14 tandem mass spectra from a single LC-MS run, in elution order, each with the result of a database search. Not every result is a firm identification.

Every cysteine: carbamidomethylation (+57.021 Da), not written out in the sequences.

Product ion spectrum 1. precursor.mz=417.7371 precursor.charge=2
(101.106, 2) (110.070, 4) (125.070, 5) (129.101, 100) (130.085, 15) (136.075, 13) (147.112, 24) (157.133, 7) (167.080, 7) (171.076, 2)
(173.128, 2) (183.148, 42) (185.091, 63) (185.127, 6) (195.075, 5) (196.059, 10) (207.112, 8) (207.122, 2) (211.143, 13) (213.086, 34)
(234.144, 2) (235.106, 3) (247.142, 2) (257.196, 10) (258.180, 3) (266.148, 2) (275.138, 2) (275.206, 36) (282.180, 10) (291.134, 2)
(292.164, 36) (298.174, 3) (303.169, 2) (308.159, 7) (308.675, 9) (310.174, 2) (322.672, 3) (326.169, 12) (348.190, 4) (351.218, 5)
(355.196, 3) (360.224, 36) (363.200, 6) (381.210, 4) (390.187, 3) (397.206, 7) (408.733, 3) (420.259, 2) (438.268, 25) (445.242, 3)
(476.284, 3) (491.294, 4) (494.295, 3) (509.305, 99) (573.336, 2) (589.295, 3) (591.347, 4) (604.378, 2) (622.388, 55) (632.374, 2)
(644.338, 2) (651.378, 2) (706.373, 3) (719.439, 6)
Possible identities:
1) DPIAYKK (99%)
Fragment matches: 147.112 = y1; 275.206 = y2; 438.268 = y3; 509.305 = y4; 622.388 = y5; 719.439 = y6; 360.224 = y6++; 213.086 = b2; 326.169 = b3; 397.206 = b4; 129.101 = y1-H2O; 130.085 = y1-NH3; 257.196 = y2-H2O; 258.180 = y2-NH3; 420.259 = y3-H2O; 491.294 = y4-H2O; 195.075 = b2-H2O; 308.159 = b3-H2O; 185.091 = a2; 298.174 = a3; 408.733 = prec-H2O++; 157.133 = internal IA-CO; 183.148 = internal PI-CO; 185.127 = internal IA; 207.112 = internal AY-CO; 211.143 = internal PI; 235.106 = internal AY; 282.180 = internal PIA; 292.164 = internal YK; 348.190 = internal IAY; 363.200 = internal AYK; 445.242 = internal PIAY; 476.284 = internal IAYK; 573.336 = internal PIAYK; 101.106 = immonium K; 136.075 = immonium Y

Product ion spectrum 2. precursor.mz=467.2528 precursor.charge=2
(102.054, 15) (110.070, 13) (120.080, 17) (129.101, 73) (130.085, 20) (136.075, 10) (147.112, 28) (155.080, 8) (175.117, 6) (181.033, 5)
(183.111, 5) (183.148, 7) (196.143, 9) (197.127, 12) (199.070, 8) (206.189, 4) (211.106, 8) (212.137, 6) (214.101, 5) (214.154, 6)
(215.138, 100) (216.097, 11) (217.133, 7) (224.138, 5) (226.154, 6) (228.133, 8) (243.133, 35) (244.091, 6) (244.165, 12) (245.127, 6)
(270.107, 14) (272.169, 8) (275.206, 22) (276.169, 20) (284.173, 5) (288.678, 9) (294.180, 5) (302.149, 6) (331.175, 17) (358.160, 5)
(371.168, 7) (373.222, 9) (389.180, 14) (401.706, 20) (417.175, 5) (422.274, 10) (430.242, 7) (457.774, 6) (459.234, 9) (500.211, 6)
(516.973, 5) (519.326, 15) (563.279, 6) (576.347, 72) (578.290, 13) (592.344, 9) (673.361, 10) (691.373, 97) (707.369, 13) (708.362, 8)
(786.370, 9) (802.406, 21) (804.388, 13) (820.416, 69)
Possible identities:
1) LEDGPFKK (99%)
Fragment matches: 147.112 = y1; 275.206 = y2; 422.274 = y3; 519.326 = y4; 576.347 = y5; 288.678 = y5++; 691.373 = y6; 820.416 = y7; 243.133 = b2; 358.160 = b3; 129.101 = y1-H2O; 130.085 = y1-NH3; 673.361 = y6-H2O; 802.406 = y7-H2O; 401.706 = y7-H2O++; 215.138 = a2; 155.080 = internal GP; 217.133 = internal PF-CO; 245.127 = internal PF; 270.107 = internal DGP; 276.169 = internal FK; 302.149 = internal GPF; 373.222 = internal PFK; 417.175 = internal DGPF; 430.242 = internal GPFK; 102.054 = immonium E; 120.080 = immonium F

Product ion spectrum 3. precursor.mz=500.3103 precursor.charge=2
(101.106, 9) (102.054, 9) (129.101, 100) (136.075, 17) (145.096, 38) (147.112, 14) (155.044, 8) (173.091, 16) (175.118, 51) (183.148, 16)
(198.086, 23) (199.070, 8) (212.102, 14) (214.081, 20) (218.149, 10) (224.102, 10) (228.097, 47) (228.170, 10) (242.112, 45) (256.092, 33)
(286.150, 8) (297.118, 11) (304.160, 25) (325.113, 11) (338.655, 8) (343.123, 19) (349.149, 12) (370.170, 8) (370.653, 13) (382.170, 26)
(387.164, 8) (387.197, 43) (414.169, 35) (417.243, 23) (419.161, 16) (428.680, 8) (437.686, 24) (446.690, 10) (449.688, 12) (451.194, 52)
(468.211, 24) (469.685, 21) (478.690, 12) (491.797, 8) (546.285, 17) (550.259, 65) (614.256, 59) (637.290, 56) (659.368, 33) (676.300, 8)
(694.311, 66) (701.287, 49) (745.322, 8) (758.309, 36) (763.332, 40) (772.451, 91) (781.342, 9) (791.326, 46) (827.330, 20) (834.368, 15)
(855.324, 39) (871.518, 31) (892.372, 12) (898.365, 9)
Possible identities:
1) KVLLEAQAK (90%)
Fragment matches: 147.112 = y1; 218.149 = y2; 417.243 = y4; 546.285 = y5; 659.368 = y6; 772.451 = y7; 871.518 = y8; 228.170 = b2; 129.101 = y1-H2O; 101.106 = a1; 491.797 = prec-NH3++; 102.054 = immonium E

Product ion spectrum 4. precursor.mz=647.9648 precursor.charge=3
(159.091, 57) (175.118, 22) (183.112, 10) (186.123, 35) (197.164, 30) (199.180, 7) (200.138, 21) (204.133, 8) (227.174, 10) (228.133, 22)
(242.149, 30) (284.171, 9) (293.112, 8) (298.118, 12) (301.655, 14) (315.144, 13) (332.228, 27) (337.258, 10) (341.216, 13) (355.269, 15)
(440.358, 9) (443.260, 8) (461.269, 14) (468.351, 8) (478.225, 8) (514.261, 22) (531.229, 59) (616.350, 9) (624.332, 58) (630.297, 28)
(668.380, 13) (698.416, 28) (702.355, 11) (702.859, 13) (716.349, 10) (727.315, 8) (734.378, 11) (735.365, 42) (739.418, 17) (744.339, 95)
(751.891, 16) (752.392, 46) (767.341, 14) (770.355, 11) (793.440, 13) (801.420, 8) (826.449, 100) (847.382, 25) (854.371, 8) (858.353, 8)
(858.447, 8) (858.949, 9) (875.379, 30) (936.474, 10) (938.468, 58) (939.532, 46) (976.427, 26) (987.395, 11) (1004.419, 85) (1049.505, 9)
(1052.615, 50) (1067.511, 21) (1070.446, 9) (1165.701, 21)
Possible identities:
1) GRW(+15.99)DVNMEWQYEGKK (99%)
Fragment matches: 332.228 = y3; 461.269 = y4; 624.332 = y5; 752.392 = y6; 938.468 = y7; 1067.511 = y8; 531.229 = b4; 630.297 = b5; 744.339 = b6; 875.379 = b7; 1004.419 = b8; 443.260 = y4-H2O; 734.378 = y6-H2O; 735.365 = y6-NH3; 1049.505 = y8-H2O; 727.315 = b6-NH3; 858.353 = b7-NH3; 987.395 = b8-NH3; 847.382 = a7; 976.427 = a8; 186.123 = internal GK; 293.112 = internal YE; 315.144 = internal WQ; 478.225 = internal YEGK; 159.091 = immonium W
Further peaks fit a co-eluting peptide: KLLISAGTVHVR, 2+, precursor 647.40. Ions: 175.118 = y1; 355.269 = b3; 468.351 = b4; 668.380 = y6; 739.418 = y7; 826.449 = y8; 939.532 = y9; 1052.615 = y10; 1165.701 = y11

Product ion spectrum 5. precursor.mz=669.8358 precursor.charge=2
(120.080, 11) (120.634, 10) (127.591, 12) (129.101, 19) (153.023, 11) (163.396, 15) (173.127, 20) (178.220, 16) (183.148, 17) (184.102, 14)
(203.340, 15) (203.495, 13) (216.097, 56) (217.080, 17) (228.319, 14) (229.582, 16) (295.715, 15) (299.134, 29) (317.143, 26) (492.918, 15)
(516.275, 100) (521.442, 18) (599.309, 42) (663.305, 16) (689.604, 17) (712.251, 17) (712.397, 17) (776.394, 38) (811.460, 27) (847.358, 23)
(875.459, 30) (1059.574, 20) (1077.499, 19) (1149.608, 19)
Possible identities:
1) TNTFVIM(+15.99)PTGGGK (99%)
Fragment matches: 516.275 = y6; 663.305 = y7; 776.394 = y8; 875.459 = y9; 216.097 = b2; 317.143 = b3; 129.101 = y1-H2O; 599.309 = y7-CH4SO; 712.397 = y8-CH4SO; 811.460 = y9-CH4SO; 1059.574 = y11-CH4SO; 299.134 = b3-H2O; 120.080 = immonium F

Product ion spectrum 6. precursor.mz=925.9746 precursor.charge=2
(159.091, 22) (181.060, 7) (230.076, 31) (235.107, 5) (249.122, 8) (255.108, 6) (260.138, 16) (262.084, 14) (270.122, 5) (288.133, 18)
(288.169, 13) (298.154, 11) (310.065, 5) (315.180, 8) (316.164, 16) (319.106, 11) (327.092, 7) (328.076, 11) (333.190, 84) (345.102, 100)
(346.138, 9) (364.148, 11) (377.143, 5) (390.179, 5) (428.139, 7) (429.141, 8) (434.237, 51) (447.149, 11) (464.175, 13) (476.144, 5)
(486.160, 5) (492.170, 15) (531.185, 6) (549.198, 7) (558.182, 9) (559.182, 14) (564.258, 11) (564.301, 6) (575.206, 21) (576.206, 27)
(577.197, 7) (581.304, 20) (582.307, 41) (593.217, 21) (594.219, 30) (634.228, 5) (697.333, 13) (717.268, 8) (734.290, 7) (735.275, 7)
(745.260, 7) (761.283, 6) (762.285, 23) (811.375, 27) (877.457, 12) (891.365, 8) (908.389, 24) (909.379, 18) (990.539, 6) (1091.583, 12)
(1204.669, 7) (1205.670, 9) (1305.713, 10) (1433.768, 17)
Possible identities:
1) NM(+15.99)GVGATLTISLIHHDR (90%)
Fragment matches: 564.258 = y4; 877.457 = y7; 990.539 = y8; 1091.583 = y9; 1204.669 = y10; 1305.713 = y11; 1433.768 = y13; 262.084 = b2; 319.106 = b3; 255.108 = b3-CH4SO; 1205.670 = y10 13C

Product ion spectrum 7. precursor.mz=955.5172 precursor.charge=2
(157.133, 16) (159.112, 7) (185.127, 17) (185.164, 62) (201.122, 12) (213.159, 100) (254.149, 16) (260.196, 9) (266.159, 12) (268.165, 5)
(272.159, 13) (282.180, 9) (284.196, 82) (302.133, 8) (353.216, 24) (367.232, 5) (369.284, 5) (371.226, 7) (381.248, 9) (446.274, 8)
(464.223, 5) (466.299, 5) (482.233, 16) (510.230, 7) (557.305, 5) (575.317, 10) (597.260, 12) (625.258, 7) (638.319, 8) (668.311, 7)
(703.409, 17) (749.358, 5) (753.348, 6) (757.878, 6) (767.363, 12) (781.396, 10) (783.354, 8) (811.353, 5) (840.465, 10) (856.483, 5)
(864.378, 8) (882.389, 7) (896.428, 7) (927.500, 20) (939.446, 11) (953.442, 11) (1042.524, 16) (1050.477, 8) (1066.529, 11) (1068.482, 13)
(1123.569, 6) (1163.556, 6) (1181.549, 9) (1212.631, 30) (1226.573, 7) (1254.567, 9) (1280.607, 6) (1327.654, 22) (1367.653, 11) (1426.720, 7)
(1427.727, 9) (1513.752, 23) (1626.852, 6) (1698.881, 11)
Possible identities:
1) VIALSVDGLDSHKEWIK (99%)
Fragment matches: 260.196 = y2; 446.274 = y3; 575.317 = y4; 703.409 = y5; 840.465 = y6; 927.500 = y7; 1042.524 = y8; 1212.631 = y10; 1327.654 = y11; 1426.720 = y12; 1513.752 = y13; 1626.852 = y14; 213.159 = b2; 284.196 = b3; 557.305 = y4-H2O; 466.299 = b5-H2O; 185.164 = a2; 157.133 = internal IA-CO; 185.127 = internal IA; 201.122 = internal LS; 254.149 = internal ALS-H2O; 266.159 = internal HK; 272.159 = internal ALS; 302.133 = internal SVD; 371.226 = internal ALSV; 482.233 = internal SHKE; 1427.727 = y12 13C

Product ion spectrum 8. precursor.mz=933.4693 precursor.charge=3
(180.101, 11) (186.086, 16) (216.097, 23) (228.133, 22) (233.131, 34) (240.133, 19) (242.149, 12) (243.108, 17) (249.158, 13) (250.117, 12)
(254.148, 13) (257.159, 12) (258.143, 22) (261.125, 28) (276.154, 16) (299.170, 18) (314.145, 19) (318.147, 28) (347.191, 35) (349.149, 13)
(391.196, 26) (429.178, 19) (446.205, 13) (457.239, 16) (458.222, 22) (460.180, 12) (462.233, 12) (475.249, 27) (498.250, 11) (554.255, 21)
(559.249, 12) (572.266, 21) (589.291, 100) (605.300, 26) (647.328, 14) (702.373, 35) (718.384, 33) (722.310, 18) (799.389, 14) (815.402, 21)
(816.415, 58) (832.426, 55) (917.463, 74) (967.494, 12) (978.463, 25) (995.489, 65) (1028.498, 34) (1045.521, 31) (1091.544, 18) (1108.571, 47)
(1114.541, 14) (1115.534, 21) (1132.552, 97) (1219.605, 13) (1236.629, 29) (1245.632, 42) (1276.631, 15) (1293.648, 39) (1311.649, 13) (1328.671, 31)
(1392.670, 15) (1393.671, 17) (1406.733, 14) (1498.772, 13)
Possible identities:
1) KQQGYLNYLQGIM(+15.99)LSQTNINQAEK (99%)
Fragment matches: 276.154 = y2; 347.191 = y3; 475.249 = y4; 589.291 = y5; 702.373 = y6; 816.415 = y7; 917.463 = y8; 1045.521 = y9; 1132.552 = y10; 1245.632 = y11; 1392.670 = y12; 257.159 = b2; 605.300 = b5; 718.384 = b6; 832.426 = b7; 995.489 = b8; 498.250 = b8++; 1108.571 = b9; 1236.629 = b10; 1293.648 = b11; 647.328 = b11++; 1406.733 = b12; 258.143 = y2-H2O; 457.239 = y4-H2O; 458.222 = y4-NH3; 572.266 = y5-NH3; 799.389 = y7-NH3; 1028.498 = y9-NH3; 1114.541 = y10-H2O; 1115.534 = y10-NH3; 1328.671 = y12-CH4SO; 1498.772 = y14-CH4SO; 240.133 = b2-NH3; 815.402 = b7-NH3; 978.463 = b8-NH3; 1091.544 = b9-NH3; 1219.605 = b10-NH3; 1276.631 = b11-NH3; 967.494 = a8; 186.086 = internal QG; 216.097 = internal SQ; 228.133 = internal LN; 233.131 = internal IM(+15.99)-CO; 242.149 = internal LQ; 243.108 = internal NQ; 261.125 = internal IM(+15.99); 299.170 = internal LQG; 314.145 = internal QQG; 318.147 = internal GIM(+15.99); 349.149 = internal QGY; 391.196 = internal YLN; 446.205 = internal QGIM(+15.99); 462.233 = internal QGYL; 554.255 = internal YLNY; 1393.671 = y12 13C

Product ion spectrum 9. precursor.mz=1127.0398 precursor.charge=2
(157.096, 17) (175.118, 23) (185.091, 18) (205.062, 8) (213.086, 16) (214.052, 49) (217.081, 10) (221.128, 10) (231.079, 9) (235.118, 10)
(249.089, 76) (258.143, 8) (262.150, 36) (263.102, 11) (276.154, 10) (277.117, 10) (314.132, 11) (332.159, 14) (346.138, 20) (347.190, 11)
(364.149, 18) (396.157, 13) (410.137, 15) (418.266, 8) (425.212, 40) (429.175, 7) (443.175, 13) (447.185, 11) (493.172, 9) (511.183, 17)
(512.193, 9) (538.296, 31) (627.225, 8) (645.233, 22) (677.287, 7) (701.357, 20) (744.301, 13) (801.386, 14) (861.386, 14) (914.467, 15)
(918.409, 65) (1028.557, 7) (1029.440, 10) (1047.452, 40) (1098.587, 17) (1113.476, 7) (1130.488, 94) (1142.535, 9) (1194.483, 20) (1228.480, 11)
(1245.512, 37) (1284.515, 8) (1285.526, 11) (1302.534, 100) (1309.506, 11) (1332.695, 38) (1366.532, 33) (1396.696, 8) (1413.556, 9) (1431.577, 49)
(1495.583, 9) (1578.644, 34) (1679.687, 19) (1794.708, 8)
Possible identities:
1) VPDTESDLPHALLGM(+15.99)QWAEK (60%)
Fragment matches: 276.154 = y2; 347.190 = y3; 1396.696 = y12; 744.301 = b7; 258.143 = y2-H2O; 801.386 = y7-CH4SO; 914.467 = y8-CH4SO; 1098.587 = y10-CH4SO

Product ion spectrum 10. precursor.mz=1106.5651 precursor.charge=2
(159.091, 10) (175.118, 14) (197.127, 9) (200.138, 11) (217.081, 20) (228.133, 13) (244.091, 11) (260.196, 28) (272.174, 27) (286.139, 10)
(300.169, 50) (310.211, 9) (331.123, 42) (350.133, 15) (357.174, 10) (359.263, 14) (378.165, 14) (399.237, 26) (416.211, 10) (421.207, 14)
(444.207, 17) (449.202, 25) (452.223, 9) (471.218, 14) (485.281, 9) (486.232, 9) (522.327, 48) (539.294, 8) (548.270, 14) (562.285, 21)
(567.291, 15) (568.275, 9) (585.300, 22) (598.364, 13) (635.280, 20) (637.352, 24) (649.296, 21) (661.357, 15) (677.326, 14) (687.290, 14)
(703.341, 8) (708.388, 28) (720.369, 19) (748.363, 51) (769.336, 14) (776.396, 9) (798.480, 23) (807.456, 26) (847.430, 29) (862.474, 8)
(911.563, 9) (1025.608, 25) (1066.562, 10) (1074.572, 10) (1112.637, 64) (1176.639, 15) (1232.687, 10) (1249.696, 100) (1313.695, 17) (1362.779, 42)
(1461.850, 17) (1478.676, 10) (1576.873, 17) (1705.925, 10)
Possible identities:
1) SENLQDVIHSNISIINLM(+15.99)R (90%)
Fragment matches: 175.118 = y1; 862.474 = y7; 1176.639 = y10; 1313.695 = y11; 217.081 = b2; 331.123 = b3; 444.207 = b4; 687.290 = b6; 485.281 = y4-CH4SO; 598.364 = y5-CH4SO; 798.480 = y7-CH4SO; 911.563 = y8-CH4SO; 1025.608 = y9-CH4SO; 1112.637 = y10-CH4SO; 1249.696 = y11-CH4SO; 1362.779 = y12-CH4SO; 1461.850 = y13-CH4SO; 1576.873 = y14-CH4SO; 769.336 = b7-NH3; 416.211 = a4; 1074.572 = prec-CH4SO++

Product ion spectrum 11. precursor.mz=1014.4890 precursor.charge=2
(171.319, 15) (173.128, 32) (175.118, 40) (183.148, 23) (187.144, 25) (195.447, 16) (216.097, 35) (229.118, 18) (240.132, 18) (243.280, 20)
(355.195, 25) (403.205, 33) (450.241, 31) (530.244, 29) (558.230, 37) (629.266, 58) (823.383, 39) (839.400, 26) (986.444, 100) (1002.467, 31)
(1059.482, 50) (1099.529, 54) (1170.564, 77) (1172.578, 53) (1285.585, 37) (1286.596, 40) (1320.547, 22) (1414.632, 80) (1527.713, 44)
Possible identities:
1) LTQSAIEDALYCNVQFR (99%)
Fragment matches: 175.118 = y1; 450.241 = y3; 823.383 = y6; 986.444 = y7; 1099.529 = y8; 1170.564 = y9; 1285.585 = y10; 1414.632 = y11; 1527.713 = y12; 187.144 = a2; 216.097 = internal QS; 1286.596 = y10 13C

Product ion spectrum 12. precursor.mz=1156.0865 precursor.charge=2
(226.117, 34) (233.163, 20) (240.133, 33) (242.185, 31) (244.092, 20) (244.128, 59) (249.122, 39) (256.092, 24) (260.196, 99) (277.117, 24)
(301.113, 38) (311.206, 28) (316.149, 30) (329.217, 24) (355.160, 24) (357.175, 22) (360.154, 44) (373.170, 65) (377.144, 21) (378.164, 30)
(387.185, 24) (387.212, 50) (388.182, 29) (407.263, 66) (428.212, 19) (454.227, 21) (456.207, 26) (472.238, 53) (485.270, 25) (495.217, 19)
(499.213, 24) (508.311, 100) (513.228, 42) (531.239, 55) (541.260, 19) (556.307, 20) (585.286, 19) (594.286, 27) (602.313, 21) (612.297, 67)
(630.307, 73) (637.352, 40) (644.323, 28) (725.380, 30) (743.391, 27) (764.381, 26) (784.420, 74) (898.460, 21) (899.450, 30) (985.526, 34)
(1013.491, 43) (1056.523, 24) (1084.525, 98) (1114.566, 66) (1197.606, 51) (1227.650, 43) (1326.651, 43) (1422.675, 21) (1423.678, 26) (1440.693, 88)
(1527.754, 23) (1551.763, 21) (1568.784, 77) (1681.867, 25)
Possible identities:
1) VGSLDSAIKNEIANDFETFLK (99%)
Fragment matches: 260.196 = y2; 407.263 = y3; 508.311 = y4; 637.352 = y5; 784.420 = y6; 899.450 = y7; 1013.491 = y8; 1084.525 = y9; 1197.606 = y10; 1326.651 = y11; 1440.693 = y12; 1568.784 = y13; 1681.867 = y14; 244.128 = b3; 472.238 = b5; 630.307 = b7; 743.391 = b8; 985.526 = b10; 1114.566 = b11; 1227.650 = b12; 1527.754 = b15; 764.381 = b15++; 242.185 = y2-H2O; 1422.675 = y12-H2O; 1423.678 = y12-NH3; 1551.763 = y13-NH3; 226.117 = b3-H2O; 454.227 = b5-H2O; 541.260 = b6-H2O; 612.297 = b7-H2O; 725.380 = b8-H2O; 602.313 = a7; 244.092 = internal NE; 249.122 = internal TF; 277.117 = internal FE; 301.113 = internal AND; 316.149 = internal SLD; 357.175 = internal NEI; 360.154 = internal FET-H2O; 373.170 = internal GSLD; 377.144 = internal NDF; 378.164 = internal FET; 387.185 = internal LDSA; 428.212 = internal NEIA; 485.270 = internal IKNE

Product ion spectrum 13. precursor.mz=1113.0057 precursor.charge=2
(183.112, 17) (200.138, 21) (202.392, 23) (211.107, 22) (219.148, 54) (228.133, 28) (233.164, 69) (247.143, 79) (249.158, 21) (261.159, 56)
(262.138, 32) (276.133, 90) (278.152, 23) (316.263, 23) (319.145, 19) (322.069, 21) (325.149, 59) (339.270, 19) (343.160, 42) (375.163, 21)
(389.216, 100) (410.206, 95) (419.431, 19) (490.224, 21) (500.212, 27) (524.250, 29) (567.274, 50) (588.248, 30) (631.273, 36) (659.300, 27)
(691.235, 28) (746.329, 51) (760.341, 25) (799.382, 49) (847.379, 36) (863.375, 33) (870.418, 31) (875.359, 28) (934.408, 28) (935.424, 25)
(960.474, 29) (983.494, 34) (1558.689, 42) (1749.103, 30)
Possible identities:
1) IFQVDPSEMMLAFQYM(+15.99)MK (85%)
Fragment matches: 278.152 = y2; 588.248 = y4; 863.375 = y6; 934.408 = y7; 261.159 = b2; 389.216 = b3; 524.250 = y4-CH4SO; 870.418 = y7-CH4SO; 983.494 = y8-CH4SO; 233.164 = a2; 343.160 = internal QVD; 490.224 = internal FQVD

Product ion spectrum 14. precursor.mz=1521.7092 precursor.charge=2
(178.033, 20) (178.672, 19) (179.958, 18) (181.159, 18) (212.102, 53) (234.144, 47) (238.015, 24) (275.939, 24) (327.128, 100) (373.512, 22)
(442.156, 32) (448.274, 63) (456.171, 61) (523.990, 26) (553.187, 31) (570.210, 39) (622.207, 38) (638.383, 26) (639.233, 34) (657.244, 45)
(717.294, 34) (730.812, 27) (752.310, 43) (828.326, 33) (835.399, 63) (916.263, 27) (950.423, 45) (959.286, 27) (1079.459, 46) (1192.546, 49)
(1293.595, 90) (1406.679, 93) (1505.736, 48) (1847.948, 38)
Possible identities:
1) YFDPNDENSIASAIVLTIEDEEETISK (90%)
Fragment matches: 234.144 = y2; 448.274 = y4; 835.399 = y7; 950.423 = y8; 1079.459 = y9; 1192.546 = y10; 1293.595 = y11; 1406.679 = y12; 1505.736 = y13; 1847.948 = y17; 212.102 = internal PN; 327.128 = internal DPN; 442.156 = internal DPND; 456.171 = internal PNDE; 570.210 = internal PNDEN; 657.244 = internal PNDENS

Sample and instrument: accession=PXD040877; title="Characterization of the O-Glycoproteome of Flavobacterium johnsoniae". Organism of origin: Flavobacterium johnsoniae UW101. The sample: strain: UW101; material: soluble fraction; extract: SDS-PAGE gel bands, trypsin digest. Proteins were proteolysed with trypsin. Source instrument: Orbitrap Fusion Lumos.